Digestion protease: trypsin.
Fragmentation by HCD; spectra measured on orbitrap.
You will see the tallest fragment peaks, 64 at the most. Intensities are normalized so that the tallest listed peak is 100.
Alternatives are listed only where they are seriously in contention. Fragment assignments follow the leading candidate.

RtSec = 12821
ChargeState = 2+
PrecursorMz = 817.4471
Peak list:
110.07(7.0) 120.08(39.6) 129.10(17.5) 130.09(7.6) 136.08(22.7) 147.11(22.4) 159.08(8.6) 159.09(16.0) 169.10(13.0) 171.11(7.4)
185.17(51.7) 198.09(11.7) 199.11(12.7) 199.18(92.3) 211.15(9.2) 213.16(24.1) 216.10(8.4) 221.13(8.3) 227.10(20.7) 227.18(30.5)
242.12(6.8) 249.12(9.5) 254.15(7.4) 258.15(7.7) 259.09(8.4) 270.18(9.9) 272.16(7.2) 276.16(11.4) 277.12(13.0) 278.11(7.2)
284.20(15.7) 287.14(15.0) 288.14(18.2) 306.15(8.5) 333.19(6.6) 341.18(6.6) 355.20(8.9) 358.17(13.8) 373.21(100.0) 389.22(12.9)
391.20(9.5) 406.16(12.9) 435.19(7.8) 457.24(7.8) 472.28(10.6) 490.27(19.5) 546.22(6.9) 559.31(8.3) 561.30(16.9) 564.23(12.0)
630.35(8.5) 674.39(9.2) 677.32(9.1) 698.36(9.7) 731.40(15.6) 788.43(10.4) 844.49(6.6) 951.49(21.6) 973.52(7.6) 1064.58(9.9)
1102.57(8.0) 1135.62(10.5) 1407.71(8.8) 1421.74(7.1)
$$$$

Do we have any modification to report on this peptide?
No, nothing to report.

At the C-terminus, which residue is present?
K (lysine).

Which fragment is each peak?
147.11 -> y1+ +K; 276.16 -> y2+ +E; 373.21 -> y3+ +P; 472.28 -> y4+ +V; 559.31 -> y5+ +S; 630.35 -> y6+ +A; 731.40 -> y7+ +T; 844.49 -> y8+ +I; 973.52 -> y9+ +E; 1102.57 -> y10+ +E; 1407.71 -> y13+ +GTF; 227.18 -> b2+ +II; 284.20 -> b3+ +G; 129.10 -> y1-H2O+; 130.09 -> y1-NH3+; 258.15 -> y2-H2O+; 355.20 -> y3-H2O+; 199.18 -> a2+; 159.08 -> int GT; 171.11 -> int IG; 199.11 -> int PE-CO; 221.13 -> int TF-CO; 227.10 -> int PE; 249.12 -> int TF; 254.15 -> int IGT-H2O; 259.09 -> int EE; 272.16 -> int IGT; 277.12 -> int FE; 288.14 -> int GTF-H2O; 306.15 -> int GTF; 406.16 -> int FEE; 435.19 -> int GTFE; 120.08 -> immonium F

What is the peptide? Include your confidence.
IIGTFEEITASVPEK, probability 0.90

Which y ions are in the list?
y1, y2, y3, y4, y5, y6, y7, y8, y9, y10 and y13.